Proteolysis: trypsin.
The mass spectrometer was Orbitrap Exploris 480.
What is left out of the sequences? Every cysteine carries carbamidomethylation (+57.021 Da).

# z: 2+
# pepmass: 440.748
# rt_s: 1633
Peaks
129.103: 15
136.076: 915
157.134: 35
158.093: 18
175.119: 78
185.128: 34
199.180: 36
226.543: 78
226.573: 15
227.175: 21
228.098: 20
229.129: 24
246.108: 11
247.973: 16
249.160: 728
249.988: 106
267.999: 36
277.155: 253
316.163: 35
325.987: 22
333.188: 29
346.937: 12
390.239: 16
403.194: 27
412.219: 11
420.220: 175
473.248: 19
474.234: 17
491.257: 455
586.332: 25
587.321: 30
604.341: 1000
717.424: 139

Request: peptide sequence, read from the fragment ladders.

The precursor's neutral mass is 879.481 Da, given m/z 440.748 and charge 2+.

y series from the C-terminal end, starting value H2O + H+ (19.018):
y1 175.119: +156.101 = R
y3 333.188: +158.069 = a gap that could be A + S, or G + T
y4 420.220: +87.032 = S
y5 491.257: +71.037 = A
y6 604.341: +113.084 = L/I
y7 717.424: +113.083 = L/I
Whole peptide (MH+) minus the last y ion: 163.06 = Y

b ladder, starting at 1.007 for a proton, read from the N-terminus:
b2 277.155: +276.148 = a gap that could be L/I + Y
b3 390.239: +113.084 = L/I

Together the steps give YLLAS[158.069]R, with each open stretch written as its mass. Any L could be I.

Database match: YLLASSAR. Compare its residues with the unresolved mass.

Gap 158.069 -> SA (158.069)
The peptide's calculated mass is 879.481 Da.

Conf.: 99%
Peaks accounted for:
136.076	imm Y
157.134	int LA-28
158.093	y1-17
175.119	y1
185.128	int LA
199.180	int LL-28
227.175	int LL
228.098	int ASS-18
229.129	y2-17
246.108	int ASS
249.160	a2
277.155	b2
316.163	y3-17
333.188	y3
390.239	b3
403.194	y4-17
420.220	y4
473.248	y5-18
474.234	y5-17
491.257	y5
586.332	y6-18
587.321	y6-17
604.341	y6
717.424	y7